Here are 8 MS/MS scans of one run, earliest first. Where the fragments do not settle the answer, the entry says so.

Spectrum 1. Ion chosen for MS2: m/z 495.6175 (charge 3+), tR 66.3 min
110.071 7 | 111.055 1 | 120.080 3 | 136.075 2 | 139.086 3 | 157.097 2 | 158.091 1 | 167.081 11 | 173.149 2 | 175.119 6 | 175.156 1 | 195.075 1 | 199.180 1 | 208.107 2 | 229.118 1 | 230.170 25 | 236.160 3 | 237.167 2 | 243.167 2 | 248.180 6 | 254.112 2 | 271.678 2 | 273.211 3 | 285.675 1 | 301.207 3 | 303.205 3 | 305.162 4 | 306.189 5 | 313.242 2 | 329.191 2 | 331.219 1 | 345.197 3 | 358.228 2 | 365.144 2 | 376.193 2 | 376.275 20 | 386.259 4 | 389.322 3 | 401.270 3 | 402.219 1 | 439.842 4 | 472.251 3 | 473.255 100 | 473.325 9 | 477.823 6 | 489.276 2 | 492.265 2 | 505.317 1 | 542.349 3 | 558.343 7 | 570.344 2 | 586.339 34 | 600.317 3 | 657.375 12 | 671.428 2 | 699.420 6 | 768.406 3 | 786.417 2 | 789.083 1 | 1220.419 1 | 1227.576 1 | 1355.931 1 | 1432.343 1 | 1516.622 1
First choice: [+229.1629]-AGDLLEDS[-18.0106]PK[+229.1629] (probable, 90%)
Calculated monoisotopic mass: 1483.8288 Da
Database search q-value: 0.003
Measured neutral mass: 1483.831 Da
Assigned peaks: 139.086 -> internal S[-18.0106]P-CO, 167.081 -> internal S[-18.0106]P, 229.118 -> internal DL, 230.170 -> tag ion, 237.167 -> y2 2+, 271.678 -> y3 2+, 273.211 -> a1, 301.207 -> b1, 329.191 -> y4 2+, 358.228 -> b2, 376.275 -> y1, 473.255 -> b3, 473.325 -> y2, 542.349 -> y3, 558.343 -> a4, 586.339 -> b4, 657.375 -> y4, 671.428 -> a5, 699.420 -> b5, 768.406 -> y5-H2O, 786.417 -> y5

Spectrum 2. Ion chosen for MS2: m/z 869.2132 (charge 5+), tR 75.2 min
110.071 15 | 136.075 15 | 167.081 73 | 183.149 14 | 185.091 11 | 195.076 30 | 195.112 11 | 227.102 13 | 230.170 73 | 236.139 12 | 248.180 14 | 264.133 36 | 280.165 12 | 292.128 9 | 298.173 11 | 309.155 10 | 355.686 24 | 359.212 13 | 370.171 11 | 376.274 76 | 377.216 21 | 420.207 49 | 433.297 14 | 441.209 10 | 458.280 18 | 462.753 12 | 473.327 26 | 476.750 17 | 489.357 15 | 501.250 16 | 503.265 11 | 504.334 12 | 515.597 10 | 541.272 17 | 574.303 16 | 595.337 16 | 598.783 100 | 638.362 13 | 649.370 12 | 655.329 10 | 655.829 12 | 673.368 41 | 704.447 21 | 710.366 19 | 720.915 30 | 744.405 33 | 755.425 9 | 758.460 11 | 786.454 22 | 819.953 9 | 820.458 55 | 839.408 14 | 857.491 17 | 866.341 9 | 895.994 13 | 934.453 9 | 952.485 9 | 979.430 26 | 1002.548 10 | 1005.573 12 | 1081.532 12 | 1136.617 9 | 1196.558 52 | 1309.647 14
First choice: [+229.1629]-EVHDELEDLPS[+79.9663]PPPPLS[+79.9663]PPPTTS[+79.9663]PHK[+229.1629]QTEDK[+229.1629] (possible, 50%) or [+229.1629]-EVHDELEDLPS[+79.9663]PPPPLSPPPTT[+79.9663]S[+79.9663]PHK[+229.1629]QTEDK[+229.1629] (unlikely, 10%) or [+229.1629]-EVHDELEDLPS[+79.9663]PPPPLSPPPT[+79.9663]TS[+79.9663]PHK[+229.1629]QTEDK[+229.1629] (unlikely, 5%) or [+229.1629]-EVHDELEDLPSPPPPLS[+79.9663]PPPTT[+79.9663]S[+79.9663]PHK[+229.1629]QTEDK[+229.1629] (unlikely, 5%) or something unlisted (unlikely, 30%)
The site of the modification is ambiguous.
Measured neutral mass: 4341.030 Da
Assigned peaks, assuming the first: 110.071 -> imm. H, 230.170 -> tag ion, 298.173 -> b3 2+, 355.686 -> b4 2+, 359.212 -> b1, 376.274 -> y1, 420.207 -> b5 2+, 458.280 -> b2, 476.750 -> b6 2+, 541.272 -> b7 2+, 595.337 -> b3, 598.783 -> b8 2+, 655.329 -> b9 2+, 655.829 -> b9 2+ isotope, 710.366 -> b4, 720.915 -> y8 2+, 755.425 -> y9-H3PO4 2+, 839.408 -> b5, 952.485 -> b6, 1081.532 -> b7, 1196.558 -> b8, 1309.647 -> b9

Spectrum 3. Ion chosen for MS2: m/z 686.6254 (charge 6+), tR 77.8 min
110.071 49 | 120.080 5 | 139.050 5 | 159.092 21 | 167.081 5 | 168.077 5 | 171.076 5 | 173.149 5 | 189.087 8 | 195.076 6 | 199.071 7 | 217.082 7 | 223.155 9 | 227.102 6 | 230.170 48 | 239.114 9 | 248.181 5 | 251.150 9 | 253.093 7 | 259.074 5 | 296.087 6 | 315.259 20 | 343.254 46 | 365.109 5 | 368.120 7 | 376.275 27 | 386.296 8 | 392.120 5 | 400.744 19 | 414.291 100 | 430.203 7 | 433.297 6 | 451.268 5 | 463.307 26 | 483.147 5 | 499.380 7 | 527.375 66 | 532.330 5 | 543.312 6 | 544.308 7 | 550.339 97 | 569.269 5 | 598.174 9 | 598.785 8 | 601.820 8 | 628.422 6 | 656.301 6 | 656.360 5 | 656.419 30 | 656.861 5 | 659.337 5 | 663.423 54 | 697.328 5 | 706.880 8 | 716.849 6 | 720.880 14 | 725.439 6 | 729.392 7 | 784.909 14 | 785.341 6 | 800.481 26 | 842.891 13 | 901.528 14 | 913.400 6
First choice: [+229.1629]-IALESEGRPEEQM[+15.9949]ES[+79.9663]DNC[+57.0215]S[+79.9663]GGDDDWTHLSSK[+229.1629] isolated at M+1 (probable, 85%) or [+229.1629]-IALESEGRPEEQM[+15.9949]ES[+79.9663]DN[+0.9840]C[+57.0215]S[+79.9663]GGDDDWTHLSSK[+229.1629] (unlikely, 10%)
Either deamidation, or the instrument picked a heavier isotope.
Calculated monoisotopic mass: 4112.7060 Da
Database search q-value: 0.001
Measured neutral mass: 4113.709 Da (M+1 peak)
Assigned peaks, assuming the first: 110.071 -> imm. H, 159.092 -> imm. W, 189.087 -> internal ES-CO, 199.071 -> internal ES-H2O, 217.082 -> internal ES, 223.155 -> y2-H2O 2+, 227.102 -> internal PE, 230.170 -> tag ion, 239.114 -> internal TH, 251.150 -> internal HL, 315.259 -> a1, 343.254 -> b1, 376.275 -> y1, 386.296 -> a2, 400.744 -> y5 2+, 414.291 -> b2, 430.203 -> internal SEGR, 451.268 -> y6 2+, 463.307 -> y2, 499.380 -> a3, 527.375 -> b3, 532.330 -> y3-H2O, 543.312 -> b8 2+, 544.308 -> y7 2+, 550.339 -> y3, 601.820 -> y8 2+, 628.422 -> a4, 656.360 -> b10 2+, 656.419 -> b4, 656.861 -> b10 2+ isotope, 659.337 -> y9 2+, 663.423 -> y4, 716.849 -> y10 2+, 720.880 -> b11 2+, 725.439 -> b5-H2O, 784.909 -> b12 2+, 800.481 -> y5, 901.528 -> y6

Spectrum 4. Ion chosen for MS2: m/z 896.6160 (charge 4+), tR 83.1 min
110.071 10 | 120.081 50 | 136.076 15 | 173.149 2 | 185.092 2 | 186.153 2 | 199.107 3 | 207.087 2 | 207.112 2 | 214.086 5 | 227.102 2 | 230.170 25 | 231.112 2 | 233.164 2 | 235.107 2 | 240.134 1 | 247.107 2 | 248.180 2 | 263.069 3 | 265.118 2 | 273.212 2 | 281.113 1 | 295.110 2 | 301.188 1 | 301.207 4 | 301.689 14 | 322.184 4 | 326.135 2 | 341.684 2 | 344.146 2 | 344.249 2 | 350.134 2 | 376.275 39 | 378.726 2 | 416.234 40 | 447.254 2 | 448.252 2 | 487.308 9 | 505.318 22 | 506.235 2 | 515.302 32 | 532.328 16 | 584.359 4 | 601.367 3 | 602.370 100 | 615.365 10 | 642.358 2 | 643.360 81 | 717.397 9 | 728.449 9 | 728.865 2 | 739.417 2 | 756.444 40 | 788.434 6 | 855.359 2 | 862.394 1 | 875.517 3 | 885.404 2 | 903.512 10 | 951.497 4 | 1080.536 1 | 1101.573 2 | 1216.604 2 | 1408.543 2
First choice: [+229.1629]-ADVQLFM[+15.9949]DDDS[+79.9663]YS[+79.9663]HHS[+79.9663]GLEYADPEK[+229.1629] (possible, 45%) or [+229.1629]-ADVQLFM[+15.9949]DDDS[+79.9663]Y[+79.9663]SHHS[+79.9663]GLEYADPEK[+229.1629] (unlikely, 30%) or [+229.1629]-ADVQLFM[+15.9949]DDDSY[+79.9663]S[+79.9663]HHS[+79.9663]GLEYADPEK[+229.1629] (unlikely, 25%)
The site of the modification is ambiguous.
Measured neutral mass: 3582.435 Da
Assigned peaks, assuming the first: 110.071 -> imm. H, 120.081 -> imm. F, 136.076 -> imm. Y, 199.107 -> internal PE-CO, 207.112 -> internal YA-CO, 227.102 -> internal PE, 230.170 -> tag ion, 235.107 -> internal YA, 263.069 -> internal M[+15.9949]D, 273.212 -> a1, 295.110 -> internal FM[+15.9949], 301.207 -> b1, 301.689 -> y3 2+, 350.134 -> internal YAD, 376.275 -> y1, 416.234 -> b2, 487.308 -> a3, 505.318 -> y2, 515.302 -> b3, 584.359 -> y3-H2O, 602.370 -> y3, 615.365 -> a4, 643.360 -> b4, 717.397 -> y4, 728.449 -> a5, 728.865 -> y11-H3PO4 2+, 739.417 -> b5-NH3, 756.444 -> b5, 788.434 -> y5, 875.517 -> a6, 903.512 -> b6, 951.497 -> y6, 1080.536 -> y7, 1101.573 -> b8-CH4SO, 1216.604 -> b9-CH4SO

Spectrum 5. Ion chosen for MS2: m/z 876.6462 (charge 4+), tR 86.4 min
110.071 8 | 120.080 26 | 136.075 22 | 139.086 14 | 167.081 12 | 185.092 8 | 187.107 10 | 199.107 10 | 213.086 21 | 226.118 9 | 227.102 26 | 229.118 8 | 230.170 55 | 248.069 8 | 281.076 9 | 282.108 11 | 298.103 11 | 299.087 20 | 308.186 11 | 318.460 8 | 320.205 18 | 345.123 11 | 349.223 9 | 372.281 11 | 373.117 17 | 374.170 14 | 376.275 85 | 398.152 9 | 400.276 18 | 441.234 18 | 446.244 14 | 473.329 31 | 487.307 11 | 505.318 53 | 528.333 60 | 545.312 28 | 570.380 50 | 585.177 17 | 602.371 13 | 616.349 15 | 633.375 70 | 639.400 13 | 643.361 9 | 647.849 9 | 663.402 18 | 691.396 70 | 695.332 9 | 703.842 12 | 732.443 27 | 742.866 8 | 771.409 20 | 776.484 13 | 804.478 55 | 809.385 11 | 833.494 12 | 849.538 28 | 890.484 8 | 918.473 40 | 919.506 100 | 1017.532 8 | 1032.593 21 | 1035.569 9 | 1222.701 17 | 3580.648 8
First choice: [+229.1629]-GIQYIDLS[+79.9663]S[+79.9663]DSEDVVSPN[+0.9840]C[+57.0215]SNTVQEK[+229.1629] (unlikely, 25%) or [+229.1629]-GIQYIDLS[+79.9663]S[+79.9663]DSEDVVSPNC[+57.0215]SN[+0.9840]TVQEK[+229.1629] (unlikely, 20%) or [+229.1629]-GIQYIDLS[+79.9663]SDSEDVVS[+79.9663]PNC[+57.0215]SNTVQEK[+229.1629] isolated at M+1 (unlikely, 10%) or [+229.1629]-GIQYIDLSS[+79.9663]DSEDVVS[+79.9663]PNC[+57.0215]SNTVQEK[+229.1629] isolated at M+1 (unlikely, 10%) or something unlisted (unlikely, 35%)
Measured neutral mass: 3502.556 Da
Assigned peaks, assuming the first: 136.075 -> imm. Y, 167.081 -> internal SP-H2O, 185.092 -> internal SP, 187.107 -> internal VS, 213.086 -> internal PN[+0.9840], 229.118 -> internal ID, 230.170 -> tag ion, 248.069 -> internal C[+57.0215]S, 308.186 -> y3-H2O 2+, 372.281 -> a2, 373.117 -> internal PN[+0.9840]C[+57.0215], 376.275 -> y1, 400.276 -> b2, 487.307 -> y2-H2O, 505.318 -> y2, 528.333 -> b3, 616.349 -> y3-NH3, 633.375 -> y3, 663.402 -> a4, 691.396 -> b4, 695.332 -> y10-NH3 2+, 703.842 -> y10 2+, 732.443 -> y4, 776.484 -> a5, 804.478 -> b5, 833.494 -> y5, 919.506 -> b6, 1017.532 -> y7-NH3, 1032.593 -> b7

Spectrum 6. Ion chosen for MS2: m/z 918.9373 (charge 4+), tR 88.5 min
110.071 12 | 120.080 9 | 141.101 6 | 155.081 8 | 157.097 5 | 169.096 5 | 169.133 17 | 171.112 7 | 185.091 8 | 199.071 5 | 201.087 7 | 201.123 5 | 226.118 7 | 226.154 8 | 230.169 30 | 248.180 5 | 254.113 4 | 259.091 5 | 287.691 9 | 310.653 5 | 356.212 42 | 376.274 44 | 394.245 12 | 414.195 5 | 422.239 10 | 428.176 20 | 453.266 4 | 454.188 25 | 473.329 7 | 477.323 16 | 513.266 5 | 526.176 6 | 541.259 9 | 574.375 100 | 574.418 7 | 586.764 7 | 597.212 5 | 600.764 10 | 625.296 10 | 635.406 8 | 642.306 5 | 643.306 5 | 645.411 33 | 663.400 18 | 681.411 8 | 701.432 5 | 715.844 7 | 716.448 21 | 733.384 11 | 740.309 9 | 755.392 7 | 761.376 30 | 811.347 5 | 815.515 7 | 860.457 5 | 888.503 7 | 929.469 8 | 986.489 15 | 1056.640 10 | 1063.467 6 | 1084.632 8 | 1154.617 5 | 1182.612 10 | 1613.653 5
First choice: [+229.1629]-GS[+79.9663]PPLPAGPVPS[+79.9663]QDITLS[+79.9663]SEEEAEVAAPTK[+229.1629] (unlikely, 20%) or [+229.1629]-GS[+79.9663]PPLPAGPVPS[+79.9663]QDITLSS[+79.9663]EEEAEVAAPTK[+229.1629] (unlikely, 15%) or [+229.1629]-GS[+79.9663]PPLPAGPVPS[+79.9663]QDIT[+79.9663]LSSEEEAEVAAPTK[+229.1629] (unlikely, 15%) or [+229.1629]-GS[+79.9663]PPLPAGPVPSQDITLS[+79.9663]S[+79.9663]EEEAEVAAPTK[+229.1629] (unlikely, 15%) or something unlisted (unlikely, 35%)
The site of the modification is ambiguous.
Measured neutral mass: 3671.720 Da
Assigned peaks, assuming the first: 141.101 -> internal PA-CO, 155.081 -> internal GP, 169.096 -> internal PA, 171.112 -> internal VA, 201.087 -> internal EA, 226.118 -> internal PAG, 230.169 -> tag ion, 259.091 -> internal EE, 287.691 -> y3 2+, 356.212 -> b2-H3PO4, 376.274 -> y1, 422.239 -> internal PAGPV, 453.266 -> b3-H3PO4, 454.188 -> b2, 477.323 -> y2, 574.375 -> y3, 645.411 -> y4, 663.400 -> b5-H3PO4, 716.448 -> y5, 733.384 -> a5, 761.376 -> b5, 815.515 -> y6, 888.503 -> b8-H3PO4, 929.469 -> b7, 986.489 -> b8, 1084.632 -> b10-H3PO4, 1154.617 -> a10, 1182.612 -> b10

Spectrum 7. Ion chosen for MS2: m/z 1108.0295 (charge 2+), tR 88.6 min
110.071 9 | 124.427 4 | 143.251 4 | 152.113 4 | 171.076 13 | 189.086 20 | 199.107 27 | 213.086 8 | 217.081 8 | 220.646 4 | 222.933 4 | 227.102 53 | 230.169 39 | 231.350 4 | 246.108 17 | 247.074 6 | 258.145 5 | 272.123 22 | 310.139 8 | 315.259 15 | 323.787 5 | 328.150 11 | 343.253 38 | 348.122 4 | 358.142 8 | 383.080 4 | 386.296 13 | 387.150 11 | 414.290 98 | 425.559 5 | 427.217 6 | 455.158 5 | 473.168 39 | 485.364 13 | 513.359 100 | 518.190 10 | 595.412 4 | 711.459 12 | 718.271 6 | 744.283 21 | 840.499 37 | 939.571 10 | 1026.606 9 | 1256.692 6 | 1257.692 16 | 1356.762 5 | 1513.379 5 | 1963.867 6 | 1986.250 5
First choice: [+229.1629]-LAVPTEVSTEVPEMDTS[+79.9663]T (unlikely, 35%) or [+229.1629]-LAVPTEVSTEVPEMDT[+79.9663]ST (unlikely, 30%) or something unlisted (unlikely, 35%)
The site of the modification is ambiguous.
Measured neutral mass: 2214.044 Da
Assigned peaks, assuming the first: 189.086 -> y2-H3PO4, 199.107 -> internal PT, 217.081 -> internal DT, 227.102 -> internal PE, 230.169 -> tag ion, 247.074 -> internal MD, 310.139 -> internal PTE-H2O, 315.259 -> a1, 328.150 -> internal PTE, 343.253 -> b1, 348.122 -> internal MDT, 358.142 -> internal PEM, 386.296 -> a2, 414.290 -> b2, 427.217 -> internal VPTE, 473.168 -> internal PEMD, 485.364 -> a3, 513.359 -> b3, 711.459 -> b5, 840.499 -> b6, 939.571 -> b7, 1026.606 -> b8, 1256.692 -> b10

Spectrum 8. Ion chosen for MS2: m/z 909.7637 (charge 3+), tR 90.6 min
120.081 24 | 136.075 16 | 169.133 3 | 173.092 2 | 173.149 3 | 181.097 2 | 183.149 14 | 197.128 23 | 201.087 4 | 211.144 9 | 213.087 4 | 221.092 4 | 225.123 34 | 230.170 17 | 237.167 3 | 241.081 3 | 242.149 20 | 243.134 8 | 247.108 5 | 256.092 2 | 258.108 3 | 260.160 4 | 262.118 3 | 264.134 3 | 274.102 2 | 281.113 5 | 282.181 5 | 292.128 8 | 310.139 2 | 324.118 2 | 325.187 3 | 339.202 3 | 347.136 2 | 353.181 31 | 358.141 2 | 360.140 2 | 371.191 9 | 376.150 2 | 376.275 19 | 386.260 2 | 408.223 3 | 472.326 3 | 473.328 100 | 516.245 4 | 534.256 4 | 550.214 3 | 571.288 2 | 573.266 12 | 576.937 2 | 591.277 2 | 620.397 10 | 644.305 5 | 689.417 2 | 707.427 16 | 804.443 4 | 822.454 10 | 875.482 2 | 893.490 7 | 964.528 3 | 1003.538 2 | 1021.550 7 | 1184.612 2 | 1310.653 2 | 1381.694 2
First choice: unidentified
Measured neutral mass: 2726.269 Da

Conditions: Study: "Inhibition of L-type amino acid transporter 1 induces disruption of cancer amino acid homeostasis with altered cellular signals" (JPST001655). Species of origin: Homo sapiens. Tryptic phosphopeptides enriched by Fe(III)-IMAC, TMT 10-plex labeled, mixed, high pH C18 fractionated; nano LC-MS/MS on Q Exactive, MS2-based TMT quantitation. Sample conditions: material: biliary tract cancer cells; strain: KKU-100; time: 15 min; extract: Fe(III)-IMAC phosphopeptide enrichment. The digestion used trypsin. The peptides were measured on Q Exactive.